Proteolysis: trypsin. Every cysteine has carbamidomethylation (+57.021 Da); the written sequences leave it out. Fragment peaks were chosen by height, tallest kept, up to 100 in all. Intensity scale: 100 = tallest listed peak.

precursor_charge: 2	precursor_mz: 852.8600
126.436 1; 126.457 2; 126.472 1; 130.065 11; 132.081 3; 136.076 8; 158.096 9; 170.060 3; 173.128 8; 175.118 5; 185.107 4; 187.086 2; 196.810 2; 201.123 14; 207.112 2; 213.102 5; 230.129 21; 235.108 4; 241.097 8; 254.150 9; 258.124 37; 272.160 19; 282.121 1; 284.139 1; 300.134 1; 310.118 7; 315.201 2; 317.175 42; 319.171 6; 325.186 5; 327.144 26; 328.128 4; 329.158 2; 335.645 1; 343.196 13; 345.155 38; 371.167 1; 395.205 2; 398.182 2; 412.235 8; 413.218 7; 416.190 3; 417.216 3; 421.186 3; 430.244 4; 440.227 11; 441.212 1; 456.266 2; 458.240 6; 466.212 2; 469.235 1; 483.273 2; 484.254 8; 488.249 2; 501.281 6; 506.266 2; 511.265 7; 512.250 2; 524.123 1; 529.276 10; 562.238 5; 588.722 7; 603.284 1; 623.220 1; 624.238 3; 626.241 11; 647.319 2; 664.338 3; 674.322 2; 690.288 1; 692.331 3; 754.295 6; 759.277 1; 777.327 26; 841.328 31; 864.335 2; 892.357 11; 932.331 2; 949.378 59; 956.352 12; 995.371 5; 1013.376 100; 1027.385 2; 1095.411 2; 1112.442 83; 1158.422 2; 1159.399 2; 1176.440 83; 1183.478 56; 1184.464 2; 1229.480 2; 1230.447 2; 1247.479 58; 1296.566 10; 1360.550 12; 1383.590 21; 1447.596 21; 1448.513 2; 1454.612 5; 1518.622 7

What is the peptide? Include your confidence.
WASLAYGDSQCM[+15.9949]GSR, 99%

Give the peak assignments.
136.08  immonium Y
173.13  int SL-CO
175.12  y1
201.12  int SL
207.11  int AY-CO
230.13  a2
235.11  int AY
254.15  int ASL-H2O
258.12  b2
272.16  int ASL
319.17  y3
327.14  b3-H2O
343.20  int ASLA
345.16  b3
430.24  a4
440.23  b4-H2O
458.24  b4
466.21  y4
501.28  a5
511.27  b5-H2O
529.28  b5
562.24  y5-CH4SO
588.72  y10(2+)
624.24  y11(2+)
626.24  y5
674.32  b6-H2O
692.33  b6
754.30  y6
777.33  y7-CH4SO
841.33  y7
892.36  y8-CH4SO
949.38  y9-CH4SO
956.35  y8
995.37  y9-H2O
1013.38  y9
1112.44  y10-CH4SO
1158.42  y10-H2O
1159.40  y10-NH3
1176.44  y10
1183.48  y11-CH4SO
1229.48  y11-H2O
1230.45  y11-NH3
1247.48  y11
1296.57  y12-CH4SO
1360.55  y12
1383.59  y13-CH4SO
1447.60  y13
1518.62  y14

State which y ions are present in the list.
y1, y3, y4, y5, y6, y7, y8, y9, y10, y11, y12, y13 and y14.

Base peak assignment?
The identity of the m/z 1013.376 peak is y9: the last 9 residues (GDSQCMGSR), charge 1+.